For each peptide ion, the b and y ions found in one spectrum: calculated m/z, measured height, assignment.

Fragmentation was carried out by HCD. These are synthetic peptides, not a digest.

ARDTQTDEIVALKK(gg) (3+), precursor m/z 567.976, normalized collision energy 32
917.3959 : 999 [b8],
672.4403 : 589 [y5],
573.3719 : 549 [y4],
788.3533 : 380 [b7],
389.2507 : 330 [y2],
1030.4800 : 290 [b9],
502.3347 : 280 [y3],
572.2787 : 230 [b5],
261.1557 : 160 [y1],
673.3264 : 100 [b6],
785.5244 : 100 [y6],
459.2016 : 90 [b8^2],
394.6803 : 50 [b7^2],
444.2201 : 50 [b4],
914.5670 : 40 [y7],
286.6430 : 30 [b5^2],
336.7238 : 30 [y5^2],
228.1455 : 20 [b2],
337.1668 : 20 [b6^2],
343.1725 : 20 [b3],
1029.5939 : 20 [y8],
1129.5483 : 20 [b10],
1200.5854 : 20 [b11],
1313.6696 : 20 [b12],
515.7437 : 10 [b9^2]

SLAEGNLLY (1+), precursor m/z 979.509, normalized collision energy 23
685.3515 : 999 [b7],
798.4356 : 599 [b8],
572.2675 : 200 [b6],
779.3934 : 170 [y7],
708.3563 : 160 [y6],
579.3137 : 50 [y5],
401.2031 : 40 [b4],
272.1605 : 20 [b3],
295.1652 : 20 [y2],
458.2245 : 20 [b5],
522.2922 : 20 [y4]

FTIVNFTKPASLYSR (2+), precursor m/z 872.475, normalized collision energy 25
793.4203 : 999 [y7],
1022.5629 : 444 [y9],
691.8750 : 333 [y12^2],
1283.6743 : 333 [y11],
362.2074 : 222 [b3],
642.3408 : 222 [y11^2],
748.4170 : 222 [y13^2],
921.5153 : 222 [y8],
1169.6313 : 222 [y10],
249.1234 : 111 [b2]

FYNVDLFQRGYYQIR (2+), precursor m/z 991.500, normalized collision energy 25
672.3646 : 999 [y10^2],
175.1190 : 160 [y1],
799.4097 : 90 [y6],
1183.5895 : 70 [b9],
1807.8802 : 70 [b14],
425.1819 : 60 [b3],
729.8781 : 50 [y11^2],
1403.6743 : 40 [b11],
416.2616 : 30 [y3],
579.3250 : 30 [y4],
639.2773 : 30 [b5],
752.3614 : 30 [b6],
1694.7961 : 30 [b13],
524.2504 : 20 [b4]

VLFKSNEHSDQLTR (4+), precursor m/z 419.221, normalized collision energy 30
593.7760 : 999 [y10^2],
657.8235 : 799 [y11^2],
719.3682 : 370 [y6],
276.1666 : 340 [y2],
487.9075 : 290 [y12^3],
731.3577 : 250 [y12^2],
389.2507 : 200 [y3],
517.3093 : 200 [y4],
525.6022 : 170 [y13^3],
175.1190 : 160 [y1],
428.7172 : 160 [y7^2],
856.4272 : 150 [y7],
632.3362 : 140 [y5],
438.8847 : 120 [y11^3],
213.1598 : 110 [b2],
429.2106 : 80 [b11^3],
550.2599 : 80 [y9^2],
493.2385 : 70 [y8^2],
579.2829 : 60 [b10^2],
1186.5447 : 60 [y10],
985.4697 : 30 [y8]

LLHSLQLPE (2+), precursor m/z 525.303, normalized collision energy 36
245.1132 : 999 [y2],
692.4090 : 230 [b6],
364.2343 : 120 [b3],
451.2664 : 90 [b4],
564.3504 : 80 [b5],
805.4930 : 60 [b7],
148.0604 : 20 [y1],
358.1973 : 20 [y3]